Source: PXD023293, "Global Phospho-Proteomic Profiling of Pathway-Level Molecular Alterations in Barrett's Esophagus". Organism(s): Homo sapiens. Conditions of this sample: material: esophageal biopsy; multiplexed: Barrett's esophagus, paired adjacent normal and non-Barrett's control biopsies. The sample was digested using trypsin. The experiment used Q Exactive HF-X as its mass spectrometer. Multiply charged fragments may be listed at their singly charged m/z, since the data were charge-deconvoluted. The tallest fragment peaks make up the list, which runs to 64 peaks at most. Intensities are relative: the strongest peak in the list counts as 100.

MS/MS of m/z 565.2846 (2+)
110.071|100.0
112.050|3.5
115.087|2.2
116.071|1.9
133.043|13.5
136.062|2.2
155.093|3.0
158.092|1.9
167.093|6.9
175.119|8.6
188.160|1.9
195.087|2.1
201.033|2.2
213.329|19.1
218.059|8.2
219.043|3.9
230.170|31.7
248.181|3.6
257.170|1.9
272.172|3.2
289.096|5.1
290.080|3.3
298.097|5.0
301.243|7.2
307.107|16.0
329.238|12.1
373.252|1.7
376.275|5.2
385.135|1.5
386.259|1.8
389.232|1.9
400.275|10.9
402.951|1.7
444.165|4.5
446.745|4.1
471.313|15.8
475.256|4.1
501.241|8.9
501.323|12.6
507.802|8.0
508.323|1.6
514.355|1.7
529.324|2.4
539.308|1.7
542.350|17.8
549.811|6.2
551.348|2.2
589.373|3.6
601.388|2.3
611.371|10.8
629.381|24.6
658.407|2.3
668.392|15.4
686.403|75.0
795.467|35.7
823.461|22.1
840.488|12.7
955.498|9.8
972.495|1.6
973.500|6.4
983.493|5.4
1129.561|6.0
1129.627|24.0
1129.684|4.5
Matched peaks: 307.107 = y3, 444.165 = y4, 329.238 = b1, 400.275 = b2, 471.313 = b3, 542.350 = b4, 629.381 = b5, 686.403 = b6, 823.461 = b7, 983.493 = b8, 289.096 = y3-H2O, 611.371 = b5-H2O, 668.392 = b6-H2O, 301.243 = a1, 514.355 = a4, 601.388 = a5, 658.407 = a6, 795.467 = a7, 955.498 = a8, 1129.561 = precursor, 167.093 = internal-GH-CO, 195.087 = internal-GH, 218.059 = internal-C(cam)G, 298.097 = internal-HC(cam), 110.071 = imm H, 133.043 = imm C(cam), 230.170 = tag ion
Leading candidate: (tmt)-VAAASGHC(cam)GA - firm, 99%
Chemical formula: C43[13C]4H77N14[15N]O15S; Mass error: -0.2 ppm; Source protein: Constitutive coactivator of PPAR-gamma-like protein 1 (FAM120A, Q9NZB2); Position in protein: 912-921; Precursor neutral mass: 1128.555 Da; Residues whose order the peaks leave open: G9-A10